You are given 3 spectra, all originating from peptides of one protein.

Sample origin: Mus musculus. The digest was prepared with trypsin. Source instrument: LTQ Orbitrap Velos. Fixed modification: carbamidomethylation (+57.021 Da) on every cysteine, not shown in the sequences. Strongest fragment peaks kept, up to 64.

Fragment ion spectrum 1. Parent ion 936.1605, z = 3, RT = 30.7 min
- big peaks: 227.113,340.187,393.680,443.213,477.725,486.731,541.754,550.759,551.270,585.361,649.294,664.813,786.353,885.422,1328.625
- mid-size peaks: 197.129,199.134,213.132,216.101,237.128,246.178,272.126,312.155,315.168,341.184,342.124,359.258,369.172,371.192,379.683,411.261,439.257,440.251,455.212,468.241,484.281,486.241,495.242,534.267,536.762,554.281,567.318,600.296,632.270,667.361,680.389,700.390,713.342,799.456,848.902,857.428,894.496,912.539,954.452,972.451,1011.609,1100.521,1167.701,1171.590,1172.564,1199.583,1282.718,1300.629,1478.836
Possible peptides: {"RDYVDHVSQVEPVDGVVLVDPELVK": "99%"}
Labelled peaks: 197.129 (internal-PV), 246.178 (y2), 272.126 (internal-VDG), 312.155 (internal-PVD), 315.168 (internal-VSQ), 340.187 (internal-PEL), 371.192 (internal-VDGV), 393.680 (b6++), 439.257 (internal-PELV), 443.213 (b7++), 455.212 (internal-DPEL), 477.725 (b8-H2O++), 486.731 (b8++), 534.267 (b4), 541.754 (b9-H2O++), 550.759 (b9++), 585.361 (y5), 600.296 (b10++), 632.270 (b5-NH3), 649.294 (b5), 664.813 (b11++), 700.390 (y6), 713.342 (b12++), 786.353 (b6), 799.456 (y7), 848.902 (b15++), 857.428 (a7), 885.422 (b7), 912.539 (y8), 954.452 (b8-H2O), 972.451 (b8), 1011.609 (y9), 1100.521 (b9), 1167.701 (y11), 1171.590 (a10), 1199.583 (b10), 1282.718 (y12), 1300.629 (a11), 1328.625 (b11), 1478.836 (y14)

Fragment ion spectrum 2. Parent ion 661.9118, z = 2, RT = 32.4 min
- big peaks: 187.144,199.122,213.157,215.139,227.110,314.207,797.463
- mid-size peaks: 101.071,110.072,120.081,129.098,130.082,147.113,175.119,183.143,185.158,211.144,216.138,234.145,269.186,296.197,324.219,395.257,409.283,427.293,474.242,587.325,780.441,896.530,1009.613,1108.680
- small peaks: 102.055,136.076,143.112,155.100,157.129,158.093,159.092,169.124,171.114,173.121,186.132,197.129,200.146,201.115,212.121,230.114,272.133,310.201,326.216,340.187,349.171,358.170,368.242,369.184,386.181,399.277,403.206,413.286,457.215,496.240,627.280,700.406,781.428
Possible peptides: {"TLVLVPLLANNR": "99%"}
Labelled peaks: 158.093 (y1-NH3), 175.119 (y1), 187.144 (a2), 197.129 (b2-H2O), 211.144 (internal-PL), 215.139 (b2), 272.133 (y2-NH3), 296.197 (b3-H2O), 314.207 (b3), 386.181 (y3-NH3), 403.206 (y3), 409.283 (b4-H2O), 427.293 (b4), 457.215 (y4-NH3), 474.242 (y4), 587.325 (y5), 700.406 (y6), 780.441 (y7-NH3), 797.463 (y7), 896.530 (y8), 1009.613 (y9), 1108.680 (y10)

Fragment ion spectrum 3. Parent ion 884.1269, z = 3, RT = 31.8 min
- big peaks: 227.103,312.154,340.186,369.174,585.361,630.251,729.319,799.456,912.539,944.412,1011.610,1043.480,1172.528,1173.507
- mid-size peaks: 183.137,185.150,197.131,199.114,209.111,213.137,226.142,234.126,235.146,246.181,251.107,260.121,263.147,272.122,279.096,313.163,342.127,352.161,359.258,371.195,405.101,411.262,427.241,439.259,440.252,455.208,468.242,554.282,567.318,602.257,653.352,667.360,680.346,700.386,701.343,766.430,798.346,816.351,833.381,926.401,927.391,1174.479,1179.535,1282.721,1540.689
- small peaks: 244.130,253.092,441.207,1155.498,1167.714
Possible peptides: {"DYVDHVSQVEPVDGVVLVDPELVK": "99%"}
Labelled peaks: 227.103 (internal-EP), 246.181 (y2), 253.092 (internal-DH), 272.122 (internal-VDG), 279.096 (b2), 312.154 (internal-PVD), 340.186 (internal-PEL), 342.127 (internal-DPE), 352.161 (internal-VDH), 369.174 (internal-PVDG), 371.195 (internal-VDGV), 468.242 (internal-PVDGV), 567.318 (internal-PVDGVV), 585.361 (y5), 602.257 (a5), 630.251 (b5), 700.386 (y6), 729.319 (b6), 798.346 (b7-H2O), 799.456 (y7), 816.351 (b7), 912.539 (y8), 926.401 (b8-H2O), 927.391 (b8-NH3), 944.412 (b8), 1011.610 (y9), 1043.480 (b9), 1155.498 (b10-NH3), 1172.528 (b10), 1282.721 (y12), 1540.689 (b14)

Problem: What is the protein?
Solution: S-arrestin (Sag, P20443).

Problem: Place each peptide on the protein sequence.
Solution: RDYVDHVSQVEPVDGVVLVDPELVK (30-54), DYVDHVSQVEPVDGVVLVDPELVK (31-54), TLVLVPLLANNR (278-289).

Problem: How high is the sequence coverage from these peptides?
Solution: They cover 37 of 403 residues (9%).